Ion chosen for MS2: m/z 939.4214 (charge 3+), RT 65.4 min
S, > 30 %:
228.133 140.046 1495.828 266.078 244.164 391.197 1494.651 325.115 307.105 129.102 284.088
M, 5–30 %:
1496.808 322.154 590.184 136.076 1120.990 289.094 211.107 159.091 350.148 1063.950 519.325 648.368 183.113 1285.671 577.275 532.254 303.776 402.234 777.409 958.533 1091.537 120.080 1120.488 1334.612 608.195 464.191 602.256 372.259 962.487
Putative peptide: LNYWLDW(+31.99)GEIC(+57.02)NEENAEEFKPK [strong]
Formula: C126H178N30O42S
Monoisotopic mass: 2815.2436 Da
Mass error: -0.4 ppm
Bonds covered: 13 of 21
Order not fixed by the main ion series: L1-N2, D6-I10, N12-E13, N15-A16, P21-K22
Annotated peaks:
120.080	imm. F
129.102	y1-18
136.076	imm. Y
159.091	imm. W
211.107	b2-17
228.133	b2
244.164	y2
322.154	internal YW-28
350.148	internal YW
372.259	y3
391.197	b3
464.191	internal NYW
519.325	y4
577.275	b4
648.368	y5
777.409	y6
962.487	y8
1063.950	y17^2
1091.537	y9
1120.488	y18^2
1120.990	y18^2+i
1334.612	y11
1494.651	y12

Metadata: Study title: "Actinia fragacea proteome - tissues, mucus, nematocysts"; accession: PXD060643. The sample comes from Actinia fragacea. Sample conditions: extract: SDT buffer protein extract, trypsin digest. Proteins were digested with trypsin. Which instrument and fragmentation? Q Exactive HF and HCD.